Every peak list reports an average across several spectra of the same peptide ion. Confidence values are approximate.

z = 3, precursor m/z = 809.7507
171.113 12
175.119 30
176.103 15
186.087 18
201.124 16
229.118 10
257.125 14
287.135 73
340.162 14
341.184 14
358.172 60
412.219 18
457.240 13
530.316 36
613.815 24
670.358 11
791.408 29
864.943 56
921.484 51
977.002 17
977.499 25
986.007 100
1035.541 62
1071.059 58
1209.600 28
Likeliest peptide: TGQAVELFNQLPQELNDAQRR (99%)
PTMs: none
Molecular formula: C103H167N33O35
Theoretical neutral mass: 2426.2302 Da
Explained intensity: 94%
Cleavages seen: 10 of 20
Taxon: Escherichia coli
Assignments:
ion	m/z
y1	175.119
y4	530.316
y10²⁺	613.815
y11²⁺	670.358
y13²⁺	791.408
y14²⁺	864.943
y15²⁺	921.484
y16²⁺	986.007
y17²⁺	1035.541
y18²⁺	1071.059
b3	287.135
b4	358.172
b5	457.240
y10-NH3	1209.600
y16-H2O²⁺	977.002
y16-NH3²⁺	977.499
b4-H2O	340.162
internal AV	171.113
internal GQ	186.087
internal VE-CO	201.124
internal VE	229.118
internal GQA	257.125

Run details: Sample from Escherichia coli. Method used for fragmentation: HCD.